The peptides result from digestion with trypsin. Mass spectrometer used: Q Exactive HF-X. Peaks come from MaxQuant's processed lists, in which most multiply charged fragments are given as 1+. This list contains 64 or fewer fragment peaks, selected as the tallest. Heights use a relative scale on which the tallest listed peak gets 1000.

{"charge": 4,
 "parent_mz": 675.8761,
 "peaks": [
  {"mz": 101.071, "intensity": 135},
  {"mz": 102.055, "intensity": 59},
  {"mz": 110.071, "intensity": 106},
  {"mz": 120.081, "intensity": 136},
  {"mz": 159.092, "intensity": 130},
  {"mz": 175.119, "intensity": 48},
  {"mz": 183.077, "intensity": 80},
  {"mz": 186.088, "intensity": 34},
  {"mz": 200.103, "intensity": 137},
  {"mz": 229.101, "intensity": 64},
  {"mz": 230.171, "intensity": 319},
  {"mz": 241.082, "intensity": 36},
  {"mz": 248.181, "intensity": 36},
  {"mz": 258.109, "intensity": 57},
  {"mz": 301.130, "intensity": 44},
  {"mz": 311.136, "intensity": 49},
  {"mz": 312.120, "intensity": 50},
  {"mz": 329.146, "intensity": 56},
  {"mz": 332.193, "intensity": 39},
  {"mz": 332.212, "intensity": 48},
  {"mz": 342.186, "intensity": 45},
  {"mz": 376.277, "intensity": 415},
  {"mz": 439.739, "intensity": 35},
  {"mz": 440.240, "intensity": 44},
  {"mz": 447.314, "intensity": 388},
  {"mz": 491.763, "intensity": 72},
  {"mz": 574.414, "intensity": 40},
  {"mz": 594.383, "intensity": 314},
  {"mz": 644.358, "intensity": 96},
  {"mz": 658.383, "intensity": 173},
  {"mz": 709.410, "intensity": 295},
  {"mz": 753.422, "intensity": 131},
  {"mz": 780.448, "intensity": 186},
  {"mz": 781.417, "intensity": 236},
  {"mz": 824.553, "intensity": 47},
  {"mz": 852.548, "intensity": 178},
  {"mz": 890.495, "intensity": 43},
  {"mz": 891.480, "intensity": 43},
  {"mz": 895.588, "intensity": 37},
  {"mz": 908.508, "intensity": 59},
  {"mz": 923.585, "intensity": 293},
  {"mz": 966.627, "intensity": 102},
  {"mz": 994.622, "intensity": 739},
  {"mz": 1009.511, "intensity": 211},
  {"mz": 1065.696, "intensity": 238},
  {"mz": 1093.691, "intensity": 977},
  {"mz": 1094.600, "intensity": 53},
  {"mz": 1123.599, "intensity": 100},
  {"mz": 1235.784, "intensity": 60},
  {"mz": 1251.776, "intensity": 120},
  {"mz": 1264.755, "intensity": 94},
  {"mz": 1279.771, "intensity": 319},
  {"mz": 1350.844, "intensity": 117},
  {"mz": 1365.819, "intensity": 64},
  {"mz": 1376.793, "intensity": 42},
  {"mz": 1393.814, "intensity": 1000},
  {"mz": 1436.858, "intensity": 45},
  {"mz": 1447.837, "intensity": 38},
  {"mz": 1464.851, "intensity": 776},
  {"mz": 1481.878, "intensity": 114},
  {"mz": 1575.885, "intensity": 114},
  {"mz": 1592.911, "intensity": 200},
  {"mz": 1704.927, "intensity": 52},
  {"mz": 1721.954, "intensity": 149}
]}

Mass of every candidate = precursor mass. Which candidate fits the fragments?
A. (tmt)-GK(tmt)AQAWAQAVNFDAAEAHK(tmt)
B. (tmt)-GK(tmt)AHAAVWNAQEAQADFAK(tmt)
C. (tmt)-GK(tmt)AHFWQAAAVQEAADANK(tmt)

B
Count of matched b and y ions: 2 for A, 16 for B and 2 for C.

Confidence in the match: 99%
Matched peaks:
y1	376.277
y2	447.314
y3	594.383
y4	709.410
y5	780.448
y6	908.508
b4	852.548
b5	923.585
b6	994.622
b6^3	332.212
b7	1093.691
b8	1279.771
b9	1393.814
b10	1464.851
b11	1592.911
b12	1721.954
y6-H2O	890.495
y6-NH3	891.480
b9-NH3	1376.793
b10-NH3	1447.837
b11-NH3	1575.885
b12-NH3	1704.927
a4	824.553
a5	895.588
a6	966.627
a7	1065.696
a8	1251.776
a9	1365.819
a10	1436.858
int NA	186.088
int AQ	200.103
int QE	258.109
int WN	301.130
int AQE-H2O	311.136
int AQE	329.146
Imm-Q	101.071
Imm-E	102.055
Imm-H	110.071
Imm-F	120.081
Imm-W	159.092
cleaved tag	230.171